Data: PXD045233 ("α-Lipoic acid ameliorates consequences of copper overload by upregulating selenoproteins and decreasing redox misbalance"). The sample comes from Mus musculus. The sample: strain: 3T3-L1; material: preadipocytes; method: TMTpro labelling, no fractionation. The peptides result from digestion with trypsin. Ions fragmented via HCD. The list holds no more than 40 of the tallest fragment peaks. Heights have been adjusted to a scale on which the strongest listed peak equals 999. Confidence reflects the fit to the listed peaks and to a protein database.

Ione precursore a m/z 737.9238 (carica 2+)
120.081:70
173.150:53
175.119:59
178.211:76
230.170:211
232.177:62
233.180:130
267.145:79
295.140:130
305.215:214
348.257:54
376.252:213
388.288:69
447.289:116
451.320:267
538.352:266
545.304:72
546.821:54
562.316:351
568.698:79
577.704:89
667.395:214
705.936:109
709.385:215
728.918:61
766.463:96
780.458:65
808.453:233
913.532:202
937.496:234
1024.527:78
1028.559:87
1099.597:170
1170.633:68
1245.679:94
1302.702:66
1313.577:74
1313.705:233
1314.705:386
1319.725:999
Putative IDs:
  [TMTpro]-AADFVESK[TMTpro] (99%)
Modifications: a TMTpro tag on the N-terminus and a TMTpro tag on K8
Elemental formula: C54[13C]14H109N11[15N]4O20
Bonds covered: 7 of 7
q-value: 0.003
Source protein: Albumin (ALB, P02768)
Location: 330-337
Species: Homo sapiens
Specificity: one end was not made by the enzyme
Residues whose order the peaks leave open: none
Ions assigned: y1 at 451.320; y2 at 538.352; y3 at 667.395; y4 at 766.463; y5 at 913.532; y6 at 1028.559; y7 at 1099.597; b1 at 376.252; b2 at 447.289; b3 at 562.316; b4 at 709.385; b5 at 808.453; b6 at 937.496; b7 at 1024.527; a1 at 348.257; a5 at 780.458; precursor-H2O²⁺ at 728.918; imm. F at 120.081; cleaved tag at 305.215